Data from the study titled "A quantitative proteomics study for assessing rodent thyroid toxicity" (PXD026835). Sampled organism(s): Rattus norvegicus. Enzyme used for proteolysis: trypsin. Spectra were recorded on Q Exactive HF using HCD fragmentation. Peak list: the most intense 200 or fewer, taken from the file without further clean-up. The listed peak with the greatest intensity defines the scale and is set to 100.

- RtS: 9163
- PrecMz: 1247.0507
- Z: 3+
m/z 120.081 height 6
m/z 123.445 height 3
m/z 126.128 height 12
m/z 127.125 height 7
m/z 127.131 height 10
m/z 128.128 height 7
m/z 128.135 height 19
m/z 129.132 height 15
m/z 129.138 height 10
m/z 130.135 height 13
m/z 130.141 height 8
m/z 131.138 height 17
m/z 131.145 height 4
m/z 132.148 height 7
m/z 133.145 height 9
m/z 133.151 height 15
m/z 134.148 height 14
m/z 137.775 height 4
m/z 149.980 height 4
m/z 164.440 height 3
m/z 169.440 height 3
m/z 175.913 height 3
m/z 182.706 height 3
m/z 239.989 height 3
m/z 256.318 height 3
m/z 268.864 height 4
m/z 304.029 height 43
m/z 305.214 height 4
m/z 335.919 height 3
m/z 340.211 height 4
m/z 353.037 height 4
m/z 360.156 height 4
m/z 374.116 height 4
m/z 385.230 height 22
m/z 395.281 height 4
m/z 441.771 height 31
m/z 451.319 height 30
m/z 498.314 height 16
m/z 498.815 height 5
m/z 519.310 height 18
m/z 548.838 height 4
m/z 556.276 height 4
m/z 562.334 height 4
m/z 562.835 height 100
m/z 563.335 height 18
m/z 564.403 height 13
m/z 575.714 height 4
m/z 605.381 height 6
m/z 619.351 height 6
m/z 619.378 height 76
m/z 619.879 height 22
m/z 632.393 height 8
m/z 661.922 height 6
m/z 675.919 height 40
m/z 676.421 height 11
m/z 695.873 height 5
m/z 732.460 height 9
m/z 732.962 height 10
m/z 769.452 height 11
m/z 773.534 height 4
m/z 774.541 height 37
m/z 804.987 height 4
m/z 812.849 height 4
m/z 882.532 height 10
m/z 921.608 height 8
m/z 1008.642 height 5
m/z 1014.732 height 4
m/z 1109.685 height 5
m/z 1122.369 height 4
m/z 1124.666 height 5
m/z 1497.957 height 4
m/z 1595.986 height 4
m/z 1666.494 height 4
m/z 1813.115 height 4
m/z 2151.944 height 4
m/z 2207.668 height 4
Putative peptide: [TMTpro]-VDIHLLELLLYVEEFDASLLTSFPLLK[TMTpro]
Confidence: 99%
Formula: C166[13C]14H286N32[15N]4O48; Precursor error: -2.5 ppm; Explained intensity: 79%; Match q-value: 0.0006; Observed mass: 3738.130 Da
Ions assigned: b7^2 at 562.835; b8^2 at 619.378; b9^2 at 675.919; y4 at 774.541; b5^2 at 441.771; y1 at 451.319; b8^2 13C at 619.879; b4^2 at 385.230; reporter at 128.135; b7^2 13C at 563.335; b2 at 519.310; reporter at 131.138; b6^2 at 498.314; reporter at 129.132; reporter at 133.151; reporter at 134.148; y2 at 564.403; reporter at 130.135; reporter at 126.128; b4 at 769.452; b9^2 13C at 676.421; reporter at 129.138; reporter at 127.131; b10^2 13C at 732.962; b5 at 882.532; reporter at 133.145; b10^2 at 732.460; reporter at 130.141; b3 at 632.393; y5 at 921.608; reporter at 128.128; reporter at 132.148; reporter at 127.125; immonium F at 120.081; b7 at 1124.666; y6 at 1008.642; y7 at 1109.685; b6^2 13C at 498.815; tag ion at 305.214; reporter at 131.145; y12^2 at 804.987